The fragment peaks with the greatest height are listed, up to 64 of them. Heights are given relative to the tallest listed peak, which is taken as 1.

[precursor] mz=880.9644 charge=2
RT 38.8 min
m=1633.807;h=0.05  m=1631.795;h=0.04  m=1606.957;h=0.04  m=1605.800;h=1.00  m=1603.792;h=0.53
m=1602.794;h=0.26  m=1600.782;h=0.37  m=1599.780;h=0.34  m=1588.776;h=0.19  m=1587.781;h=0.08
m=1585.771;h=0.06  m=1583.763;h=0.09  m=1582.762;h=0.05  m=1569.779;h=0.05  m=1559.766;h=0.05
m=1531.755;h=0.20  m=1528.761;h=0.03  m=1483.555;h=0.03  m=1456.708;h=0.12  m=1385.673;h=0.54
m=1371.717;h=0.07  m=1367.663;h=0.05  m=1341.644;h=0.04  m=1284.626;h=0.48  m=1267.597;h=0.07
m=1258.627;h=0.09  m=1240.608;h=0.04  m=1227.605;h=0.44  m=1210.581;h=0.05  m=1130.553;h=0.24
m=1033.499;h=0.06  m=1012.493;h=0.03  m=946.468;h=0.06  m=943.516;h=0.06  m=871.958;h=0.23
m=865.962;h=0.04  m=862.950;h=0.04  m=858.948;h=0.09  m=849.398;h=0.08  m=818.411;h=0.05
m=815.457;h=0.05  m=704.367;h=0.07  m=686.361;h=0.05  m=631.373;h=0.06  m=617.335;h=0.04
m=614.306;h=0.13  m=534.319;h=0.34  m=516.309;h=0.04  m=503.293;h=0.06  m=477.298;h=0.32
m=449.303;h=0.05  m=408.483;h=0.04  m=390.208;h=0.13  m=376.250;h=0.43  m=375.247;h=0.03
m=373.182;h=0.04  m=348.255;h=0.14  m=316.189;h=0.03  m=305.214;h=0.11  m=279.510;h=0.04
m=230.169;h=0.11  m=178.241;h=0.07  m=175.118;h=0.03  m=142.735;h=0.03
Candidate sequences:
1) (tmtpro)-ATGPPSQNSNIGTGR: 99%
PTMs: a TMTpro tag on the N-terminus | Molecular formula: C66[13C]7H122N22[15N]2O26 | Precursor error: +0.3 ppm | Backbone bonds with an ion: 12 of 14 | Neutral mass: 1759.914 Da | Order not fixed by the main ion series: G12-G14
Annotation:
- 175.118: y1
- 390.208: y4
- 503.293: y5
- 617.335: y6
- 704.367: y7
- 818.411: y8
- 946.468: y9
- 1033.499: y10
- 1130.553: y11
- 1227.605: y12
- 614.306: y12^2
- 1284.626: y13
- 1385.673: y14
- 376.250: b1
- 477.298: b2
- 534.319: b3
- 631.373: b4
- 815.457: b6
- 943.516: b7
- 1258.627: b10
- 1371.717: b11
- 373.182: y4-NH3
- 686.361: y7-H2O
- 1210.581: y12-NH3
- 1267.597: y13-NH3
- 1367.663: y14-H2O
- 516.309: b3-H2O
- 1569.779: b14-NH3
- 348.255: a1
- 449.303: a2
- 871.958: precursor-H2O^2
- 305.214: whole tag

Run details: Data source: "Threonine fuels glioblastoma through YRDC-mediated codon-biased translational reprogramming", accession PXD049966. Sample source (organism): Homo sapiens. Sample details: strain: GSC456; material: glioblastoma stem cells; health: glioblastoma; fraction: 04. The peptides result from digestion with trypsin. Note that the data were acquired on Orbitrap Fusion Lumos with HCD fragmentation.